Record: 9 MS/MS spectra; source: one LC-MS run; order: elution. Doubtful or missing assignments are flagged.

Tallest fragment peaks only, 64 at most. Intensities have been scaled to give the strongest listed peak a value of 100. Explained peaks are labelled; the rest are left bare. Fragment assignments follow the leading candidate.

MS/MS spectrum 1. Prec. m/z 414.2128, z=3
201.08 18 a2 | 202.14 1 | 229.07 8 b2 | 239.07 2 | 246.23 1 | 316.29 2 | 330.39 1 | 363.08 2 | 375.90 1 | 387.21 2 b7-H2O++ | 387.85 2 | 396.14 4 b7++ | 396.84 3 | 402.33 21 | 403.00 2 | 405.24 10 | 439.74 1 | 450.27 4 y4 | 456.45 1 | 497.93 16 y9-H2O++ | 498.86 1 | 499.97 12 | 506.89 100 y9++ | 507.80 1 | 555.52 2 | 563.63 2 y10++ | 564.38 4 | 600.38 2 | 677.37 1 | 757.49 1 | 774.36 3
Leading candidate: DITHPINSSTR
Certainty: 99%
Could also be: none in contention
Calculated monoisotopic mass: 1239.6208 Da; Explained intensity: 67%; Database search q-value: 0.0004; Source protein: Putative septation protein SpoVG (spoVG, P28015); Order not shown by the fragments: T3-N7, S8-R11

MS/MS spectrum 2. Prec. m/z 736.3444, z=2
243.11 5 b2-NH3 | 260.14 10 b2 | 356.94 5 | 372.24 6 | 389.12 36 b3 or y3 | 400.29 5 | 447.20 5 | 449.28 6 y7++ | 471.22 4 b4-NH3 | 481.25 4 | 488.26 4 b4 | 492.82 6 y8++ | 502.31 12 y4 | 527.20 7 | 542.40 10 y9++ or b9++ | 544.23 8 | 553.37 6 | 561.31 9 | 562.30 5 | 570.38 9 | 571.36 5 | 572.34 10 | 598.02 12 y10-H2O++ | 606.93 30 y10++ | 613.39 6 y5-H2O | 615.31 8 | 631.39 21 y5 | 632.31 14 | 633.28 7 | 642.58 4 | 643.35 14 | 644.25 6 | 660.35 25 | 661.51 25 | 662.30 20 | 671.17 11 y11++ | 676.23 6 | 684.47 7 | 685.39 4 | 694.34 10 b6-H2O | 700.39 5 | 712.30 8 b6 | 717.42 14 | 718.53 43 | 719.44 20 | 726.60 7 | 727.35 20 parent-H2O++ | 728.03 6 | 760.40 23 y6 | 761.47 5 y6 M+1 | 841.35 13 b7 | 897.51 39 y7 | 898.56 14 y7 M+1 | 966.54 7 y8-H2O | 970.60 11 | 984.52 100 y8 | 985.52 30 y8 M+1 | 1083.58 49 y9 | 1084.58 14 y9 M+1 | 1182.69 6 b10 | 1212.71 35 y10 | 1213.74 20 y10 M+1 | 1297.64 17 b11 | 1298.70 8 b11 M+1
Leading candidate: MQEVSHEEIVDR
Certainty: 99%
Could also be: none in contention
Calculated monoisotopic mass: 1470.6773 Da; Explained intensity: 64%; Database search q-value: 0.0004; Source protein: Putative phosphoesterase YjcG (yjcG, O31629); Order not shown by the fragments: I9-V10

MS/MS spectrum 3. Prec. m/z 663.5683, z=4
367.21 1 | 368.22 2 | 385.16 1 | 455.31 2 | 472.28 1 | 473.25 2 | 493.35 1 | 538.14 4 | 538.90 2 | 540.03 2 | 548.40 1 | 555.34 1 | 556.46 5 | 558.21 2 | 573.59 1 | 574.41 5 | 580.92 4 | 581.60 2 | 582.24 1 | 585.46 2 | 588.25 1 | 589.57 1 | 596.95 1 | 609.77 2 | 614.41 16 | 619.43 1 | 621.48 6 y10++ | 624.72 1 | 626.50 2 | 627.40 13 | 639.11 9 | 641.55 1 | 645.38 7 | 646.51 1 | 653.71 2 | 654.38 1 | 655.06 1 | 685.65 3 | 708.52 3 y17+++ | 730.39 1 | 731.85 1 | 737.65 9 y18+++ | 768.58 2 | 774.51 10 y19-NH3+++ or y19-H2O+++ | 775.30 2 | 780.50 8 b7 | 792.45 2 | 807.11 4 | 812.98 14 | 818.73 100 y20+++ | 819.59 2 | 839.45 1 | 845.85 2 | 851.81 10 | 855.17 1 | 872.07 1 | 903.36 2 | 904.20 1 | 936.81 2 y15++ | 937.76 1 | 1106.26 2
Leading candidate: VVDQSNHEEMLKYNLRDNYAGR
Certainty: 98%
Could also be: none in contention
Calculated monoisotopic mass: 2650.2558 Da; Explained intensity: 47%; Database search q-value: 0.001; Source protein: Stress response protein SCP2 (yceC, P81100); Order not shown by the fragments: D3-Q4, N6-H7, E8-K12, Y13-R22

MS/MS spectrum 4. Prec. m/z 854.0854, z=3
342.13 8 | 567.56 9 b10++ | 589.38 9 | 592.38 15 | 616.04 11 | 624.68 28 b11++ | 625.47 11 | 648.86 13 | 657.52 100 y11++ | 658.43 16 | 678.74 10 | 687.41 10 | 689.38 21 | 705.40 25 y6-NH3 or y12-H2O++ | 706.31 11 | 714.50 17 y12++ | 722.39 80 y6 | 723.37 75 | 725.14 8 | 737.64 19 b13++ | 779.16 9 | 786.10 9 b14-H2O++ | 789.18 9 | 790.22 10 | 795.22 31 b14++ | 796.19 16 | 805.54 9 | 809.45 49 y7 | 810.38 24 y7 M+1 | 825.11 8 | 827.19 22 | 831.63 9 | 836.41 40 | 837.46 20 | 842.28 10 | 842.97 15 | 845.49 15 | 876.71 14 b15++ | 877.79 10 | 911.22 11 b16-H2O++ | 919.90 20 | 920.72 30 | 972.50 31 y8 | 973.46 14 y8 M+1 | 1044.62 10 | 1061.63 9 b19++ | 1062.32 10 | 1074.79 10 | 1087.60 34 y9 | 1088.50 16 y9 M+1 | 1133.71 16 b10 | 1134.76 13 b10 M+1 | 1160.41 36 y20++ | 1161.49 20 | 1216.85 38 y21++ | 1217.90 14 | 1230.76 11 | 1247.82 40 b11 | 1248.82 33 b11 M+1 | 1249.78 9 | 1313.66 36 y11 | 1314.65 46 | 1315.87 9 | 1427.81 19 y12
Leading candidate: KITMAKAYLLNPEDYSPGETYR
Certainty: 90%
Could also be: none in contention
Calculated monoisotopic mass: 2559.2679 Da; Explained intensity: 55%; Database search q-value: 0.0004; Source protein: Uncharacterized protein YfhH (yfhH, O31576); Order not shown by the fragments: T3-L10, P12-E13, P17-E19, T20-R22

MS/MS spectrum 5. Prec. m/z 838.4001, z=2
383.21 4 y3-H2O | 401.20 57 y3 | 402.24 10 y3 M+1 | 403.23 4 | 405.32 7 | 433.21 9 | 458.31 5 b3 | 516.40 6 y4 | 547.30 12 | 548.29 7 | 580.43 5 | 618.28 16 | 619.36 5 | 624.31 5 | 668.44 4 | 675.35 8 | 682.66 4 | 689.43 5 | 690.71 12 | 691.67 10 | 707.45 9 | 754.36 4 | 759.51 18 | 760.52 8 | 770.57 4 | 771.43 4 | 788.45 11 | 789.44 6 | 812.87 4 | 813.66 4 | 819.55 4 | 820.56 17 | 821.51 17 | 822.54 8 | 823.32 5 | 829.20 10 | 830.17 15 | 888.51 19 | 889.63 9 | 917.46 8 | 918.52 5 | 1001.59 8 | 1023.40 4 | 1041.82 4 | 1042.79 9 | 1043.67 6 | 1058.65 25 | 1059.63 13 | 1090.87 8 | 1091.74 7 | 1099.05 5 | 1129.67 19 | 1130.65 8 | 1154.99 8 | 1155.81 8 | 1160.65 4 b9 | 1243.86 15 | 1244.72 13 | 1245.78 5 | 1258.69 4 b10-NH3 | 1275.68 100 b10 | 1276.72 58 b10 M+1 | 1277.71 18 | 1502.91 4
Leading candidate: WRDQFNLSLDPER
Certainty: 80%
Could also be: none of these 20%

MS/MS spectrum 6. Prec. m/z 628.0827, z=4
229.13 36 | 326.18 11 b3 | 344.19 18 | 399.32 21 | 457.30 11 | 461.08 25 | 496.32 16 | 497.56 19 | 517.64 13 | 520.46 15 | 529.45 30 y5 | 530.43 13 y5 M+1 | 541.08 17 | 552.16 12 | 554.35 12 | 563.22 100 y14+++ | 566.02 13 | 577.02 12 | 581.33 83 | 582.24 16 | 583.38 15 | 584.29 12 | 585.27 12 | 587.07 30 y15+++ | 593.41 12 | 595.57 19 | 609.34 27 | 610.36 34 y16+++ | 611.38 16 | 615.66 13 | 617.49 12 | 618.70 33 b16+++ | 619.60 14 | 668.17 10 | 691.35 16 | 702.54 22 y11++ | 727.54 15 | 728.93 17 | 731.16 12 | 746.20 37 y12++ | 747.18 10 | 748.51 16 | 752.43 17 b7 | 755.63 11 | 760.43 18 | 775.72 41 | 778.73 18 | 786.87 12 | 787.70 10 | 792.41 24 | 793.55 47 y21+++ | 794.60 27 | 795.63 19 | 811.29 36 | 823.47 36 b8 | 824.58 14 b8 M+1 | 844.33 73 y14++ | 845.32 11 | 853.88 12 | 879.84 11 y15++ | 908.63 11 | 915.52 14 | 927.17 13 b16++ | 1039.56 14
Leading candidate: MGHIELAAPVSHIWYFKGIPSR
Certainty: 99%
Could also be: none in contention
Calculated monoisotopic mass: 2508.3100 Da; Explained intensity: 38%; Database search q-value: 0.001; Source protein: DNA-directed RNA polymerase subunit beta' (rpoC, P37871); Order not shown by the fragments: G2-H3, I4-L6, P9-V10, H12-F16, G18-R22

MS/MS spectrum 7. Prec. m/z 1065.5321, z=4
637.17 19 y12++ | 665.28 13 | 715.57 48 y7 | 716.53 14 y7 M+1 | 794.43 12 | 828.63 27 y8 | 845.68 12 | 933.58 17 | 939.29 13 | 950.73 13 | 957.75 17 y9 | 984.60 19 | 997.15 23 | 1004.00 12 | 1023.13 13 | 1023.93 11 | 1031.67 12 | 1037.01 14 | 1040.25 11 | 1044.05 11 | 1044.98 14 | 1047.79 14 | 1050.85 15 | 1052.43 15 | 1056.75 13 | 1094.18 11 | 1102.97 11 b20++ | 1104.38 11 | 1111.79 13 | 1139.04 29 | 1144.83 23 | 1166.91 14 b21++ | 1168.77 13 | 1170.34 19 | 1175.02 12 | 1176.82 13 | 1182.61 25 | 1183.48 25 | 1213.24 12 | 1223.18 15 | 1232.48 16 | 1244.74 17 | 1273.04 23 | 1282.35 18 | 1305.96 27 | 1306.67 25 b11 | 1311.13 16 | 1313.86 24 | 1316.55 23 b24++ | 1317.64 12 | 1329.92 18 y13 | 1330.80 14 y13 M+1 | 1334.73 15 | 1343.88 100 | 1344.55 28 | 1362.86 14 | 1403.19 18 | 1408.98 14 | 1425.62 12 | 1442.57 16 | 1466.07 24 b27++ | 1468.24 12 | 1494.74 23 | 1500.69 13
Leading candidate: SNQGTC(cam)YNQRPIVSVGDEVVKGEILADGPSMELGELALGR
Certainty: 90%
Could also be: none in contention
Calculated monoisotopic mass: 4258.0998 Da; Explained intensity: 22%; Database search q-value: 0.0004; Source protein: DNA-directed RNA polymerase subunit beta (rpoB, P37870); Order not shown by the fragments: S1-P11, I12-V20, G22-I24, L25-D27, P29-M31, G34-R40

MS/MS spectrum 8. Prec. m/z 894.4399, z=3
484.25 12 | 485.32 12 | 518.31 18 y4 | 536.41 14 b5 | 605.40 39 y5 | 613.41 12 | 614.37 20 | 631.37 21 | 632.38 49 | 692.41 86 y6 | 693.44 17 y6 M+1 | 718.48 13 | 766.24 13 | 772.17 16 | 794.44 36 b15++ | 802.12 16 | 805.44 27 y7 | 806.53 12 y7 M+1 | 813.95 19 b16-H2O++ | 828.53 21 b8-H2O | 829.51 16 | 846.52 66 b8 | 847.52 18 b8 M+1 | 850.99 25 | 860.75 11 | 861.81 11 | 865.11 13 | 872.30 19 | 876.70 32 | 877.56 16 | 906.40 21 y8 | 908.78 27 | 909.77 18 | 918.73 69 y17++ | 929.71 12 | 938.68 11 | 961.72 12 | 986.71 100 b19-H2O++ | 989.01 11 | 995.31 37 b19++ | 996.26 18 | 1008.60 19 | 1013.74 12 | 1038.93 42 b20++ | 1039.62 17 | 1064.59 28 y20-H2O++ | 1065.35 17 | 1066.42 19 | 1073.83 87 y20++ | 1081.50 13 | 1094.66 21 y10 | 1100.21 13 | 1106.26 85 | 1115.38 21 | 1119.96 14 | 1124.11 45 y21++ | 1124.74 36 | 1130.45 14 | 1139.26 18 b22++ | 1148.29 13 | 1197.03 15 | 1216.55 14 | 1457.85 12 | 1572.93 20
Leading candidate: SYAITPNVPEAETLTGMTISSLDDR
Certainty: 90%
Could also be: none in contention
Calculated monoisotopic mass: 2680.2902 Da; Explained intensity: 51%; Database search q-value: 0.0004; Source protein: Hydroxymethylpyrimidine/phosphomethylpyrimidine kinase (thiD, O31620); Order not shown by the fragments: S1-I4, P6-V8, P9-T15, G16-M17, D23-R25

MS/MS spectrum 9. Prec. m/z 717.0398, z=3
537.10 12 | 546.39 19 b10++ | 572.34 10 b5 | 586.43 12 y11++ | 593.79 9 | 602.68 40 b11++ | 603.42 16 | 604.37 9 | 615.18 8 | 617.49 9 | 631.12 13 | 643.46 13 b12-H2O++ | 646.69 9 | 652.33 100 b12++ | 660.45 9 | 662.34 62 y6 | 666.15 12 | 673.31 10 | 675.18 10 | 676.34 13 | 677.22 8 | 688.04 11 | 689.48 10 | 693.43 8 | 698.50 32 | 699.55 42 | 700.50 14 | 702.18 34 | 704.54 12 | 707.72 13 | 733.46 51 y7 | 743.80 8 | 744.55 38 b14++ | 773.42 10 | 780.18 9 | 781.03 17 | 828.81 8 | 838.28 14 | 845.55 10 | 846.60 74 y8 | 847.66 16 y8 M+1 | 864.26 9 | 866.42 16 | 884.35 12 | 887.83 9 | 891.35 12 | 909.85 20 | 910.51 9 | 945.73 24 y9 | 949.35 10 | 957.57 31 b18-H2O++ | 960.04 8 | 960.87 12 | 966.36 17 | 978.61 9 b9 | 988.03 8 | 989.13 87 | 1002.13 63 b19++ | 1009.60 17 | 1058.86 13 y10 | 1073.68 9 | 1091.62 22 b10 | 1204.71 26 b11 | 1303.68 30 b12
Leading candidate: QDLSQFGDSLLVIADESLAK
Certainty: 90%
Could also be: none in contention
Calculated monoisotopic mass: 2148.0950 Da; Explained intensity: 50%; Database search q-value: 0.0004; Source protein: Protein YloV (yloV, O34751); Order not shown by the fragments: Q1-Q5, F6-S9, D15-A19

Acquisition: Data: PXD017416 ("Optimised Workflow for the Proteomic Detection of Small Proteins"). Taxonomy: Bacillus subtilis subsp. subtilis str. 168. The sample: strain: 168 trp+; material: cells (intracellular proteins); extract: Arg-C digest; method: LTQ Orbitrap Elite, CID. Peptide fragmentation: CID. Fragment m/z values are accurate only to about 0.5.